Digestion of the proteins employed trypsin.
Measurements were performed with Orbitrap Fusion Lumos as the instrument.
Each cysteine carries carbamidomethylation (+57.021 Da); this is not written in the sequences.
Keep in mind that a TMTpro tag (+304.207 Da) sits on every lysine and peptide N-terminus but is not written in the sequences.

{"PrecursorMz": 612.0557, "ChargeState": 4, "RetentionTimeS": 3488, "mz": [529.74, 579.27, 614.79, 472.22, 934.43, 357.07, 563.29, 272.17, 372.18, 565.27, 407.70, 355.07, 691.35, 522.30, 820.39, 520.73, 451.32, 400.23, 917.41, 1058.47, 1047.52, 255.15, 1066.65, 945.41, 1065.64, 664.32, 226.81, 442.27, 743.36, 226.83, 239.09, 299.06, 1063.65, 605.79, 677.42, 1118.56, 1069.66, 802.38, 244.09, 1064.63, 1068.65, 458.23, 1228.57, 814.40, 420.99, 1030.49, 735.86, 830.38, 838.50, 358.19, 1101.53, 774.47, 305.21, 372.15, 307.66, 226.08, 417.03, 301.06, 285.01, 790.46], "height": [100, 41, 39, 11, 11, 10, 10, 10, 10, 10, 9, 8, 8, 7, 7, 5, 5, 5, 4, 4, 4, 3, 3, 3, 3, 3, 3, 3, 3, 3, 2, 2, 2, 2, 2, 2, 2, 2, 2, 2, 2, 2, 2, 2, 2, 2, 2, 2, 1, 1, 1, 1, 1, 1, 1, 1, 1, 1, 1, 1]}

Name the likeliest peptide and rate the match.
HDGEAEDVAVALNEQYQPR - near certain

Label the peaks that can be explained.
226.08	internal-NE-H2O
244.09	internal-NE
255.15	y2-NH3
272.17	y2
305.21	cleaved tag
307.66	b3 2+
372.15	internal-NEQ
372.18	b4 2+
400.23	y3
407.70	b5 2+
442.27	b1
472.22	b6 2+
520.73	b7-H2O 2+
529.74	b7 2+
563.29	y4
579.27	b8 2+
605.79	b9-H2O 2+
614.79	b9 2+
664.32	b10 2+
691.35	y5
743.36	b4
802.38	y6-H2O
814.40	b5
820.39	y6
917.41	y7-NH3
934.43	y7
1030.49	y8-NH3
1047.52	y8
1058.47	b7
1101.53	y9-NH3
1118.56	y9
1228.57	b9

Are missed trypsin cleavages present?
No site was missed.

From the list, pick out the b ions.
b1, b3, b4, b5, b6, b7, b8, b9 and b10.

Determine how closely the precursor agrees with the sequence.
The calculated value is m/z 612.0546, and the resulting error is +1.8 ppm.

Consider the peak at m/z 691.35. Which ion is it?
That peak, m/z 691.35, is y5: the last 5 residues (QYQPR), charge 1+.